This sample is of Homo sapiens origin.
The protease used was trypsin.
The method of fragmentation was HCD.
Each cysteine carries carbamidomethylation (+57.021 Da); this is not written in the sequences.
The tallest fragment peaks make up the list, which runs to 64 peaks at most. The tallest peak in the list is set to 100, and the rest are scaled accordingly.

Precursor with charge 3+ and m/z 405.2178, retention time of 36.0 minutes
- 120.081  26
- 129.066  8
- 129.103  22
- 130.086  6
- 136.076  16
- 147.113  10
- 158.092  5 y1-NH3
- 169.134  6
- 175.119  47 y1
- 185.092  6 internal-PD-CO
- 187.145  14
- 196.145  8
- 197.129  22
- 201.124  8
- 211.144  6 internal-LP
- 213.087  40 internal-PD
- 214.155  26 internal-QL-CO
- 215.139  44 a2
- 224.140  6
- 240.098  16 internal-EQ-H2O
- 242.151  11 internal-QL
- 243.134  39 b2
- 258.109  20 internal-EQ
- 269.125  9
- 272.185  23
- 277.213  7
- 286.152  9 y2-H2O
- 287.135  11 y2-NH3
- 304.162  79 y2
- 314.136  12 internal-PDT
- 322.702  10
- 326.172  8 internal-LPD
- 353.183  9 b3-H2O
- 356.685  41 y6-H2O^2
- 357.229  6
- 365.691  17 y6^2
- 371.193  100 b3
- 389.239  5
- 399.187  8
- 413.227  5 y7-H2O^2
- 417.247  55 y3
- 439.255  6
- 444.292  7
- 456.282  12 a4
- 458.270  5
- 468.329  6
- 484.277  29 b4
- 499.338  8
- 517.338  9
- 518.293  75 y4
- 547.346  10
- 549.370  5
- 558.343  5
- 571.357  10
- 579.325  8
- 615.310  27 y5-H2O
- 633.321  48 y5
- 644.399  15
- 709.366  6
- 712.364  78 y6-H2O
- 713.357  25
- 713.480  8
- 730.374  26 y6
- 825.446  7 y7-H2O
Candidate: LEQLPDTIER
P(correct): 0.99
PTMs: none
Chemical formula: C52H88N14O19
Calculated monoisotopic mass: 1212.6350 Da
Share of listed intensity explained: 72%
Bond coverage: 8 of 9
Protein match: Leucine-rich repeat-containing protein 39 (LRRC39, Q96DD0)
Taxon: Homo sapiens
Observed mass: 1212.632 Da
Order not fixed by the main ion series: L1-E2